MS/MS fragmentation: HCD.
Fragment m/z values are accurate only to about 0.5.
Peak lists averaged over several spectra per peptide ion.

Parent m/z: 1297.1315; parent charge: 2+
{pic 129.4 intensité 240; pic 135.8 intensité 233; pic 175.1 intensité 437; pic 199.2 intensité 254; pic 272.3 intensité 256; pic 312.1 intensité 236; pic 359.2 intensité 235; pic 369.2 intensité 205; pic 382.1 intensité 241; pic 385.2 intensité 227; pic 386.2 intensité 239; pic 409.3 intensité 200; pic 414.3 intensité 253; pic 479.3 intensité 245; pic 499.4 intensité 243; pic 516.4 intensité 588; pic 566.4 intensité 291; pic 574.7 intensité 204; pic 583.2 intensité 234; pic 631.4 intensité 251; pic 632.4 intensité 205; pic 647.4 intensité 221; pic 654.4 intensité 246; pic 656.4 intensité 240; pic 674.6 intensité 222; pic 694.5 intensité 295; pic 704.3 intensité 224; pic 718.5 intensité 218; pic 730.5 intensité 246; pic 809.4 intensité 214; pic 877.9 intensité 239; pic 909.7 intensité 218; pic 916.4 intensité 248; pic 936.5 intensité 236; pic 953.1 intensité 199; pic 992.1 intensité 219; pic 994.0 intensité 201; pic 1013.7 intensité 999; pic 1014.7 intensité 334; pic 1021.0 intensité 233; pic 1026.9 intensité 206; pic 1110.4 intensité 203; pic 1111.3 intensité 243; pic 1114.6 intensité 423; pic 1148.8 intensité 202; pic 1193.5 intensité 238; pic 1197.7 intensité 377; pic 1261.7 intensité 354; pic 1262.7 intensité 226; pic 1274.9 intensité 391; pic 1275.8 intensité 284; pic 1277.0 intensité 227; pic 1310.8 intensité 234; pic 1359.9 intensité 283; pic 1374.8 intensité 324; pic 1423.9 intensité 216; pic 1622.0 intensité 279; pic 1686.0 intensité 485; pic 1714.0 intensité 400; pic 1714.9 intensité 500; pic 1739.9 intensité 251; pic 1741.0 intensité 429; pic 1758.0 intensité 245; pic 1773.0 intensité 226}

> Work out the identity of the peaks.
y1 +R	175.1
y4 +ELV	516.4
y5 +D	631.4
y6 +V	730.5
y8 +GE	916.4
y9 +P	1013.7
y10 +T	1114.6
y11 +M(+15.99)	1261.7
y12 +I	1374.8
y15 +PTL	1686.0
y16 +S	1773.0
b5	414.3
b7-18	656.4
a5	386.2
a6 or y4-17	499.4
y9+i	1014.7
y11+i	1262.7

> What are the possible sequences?
VAGDAIM(+15.99)M(+15.99)SPTLIM(+15.99)TPGEVDELVR
Certainty: 0.99

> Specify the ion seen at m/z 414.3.
The peak at m/z 414.3 belongs to b5, i.e. the first 5 residues (VAGDA), charge 1+.

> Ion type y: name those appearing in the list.
y1, y4, y5, y6, y8, y9, y10, y11, y12, y15 and y16.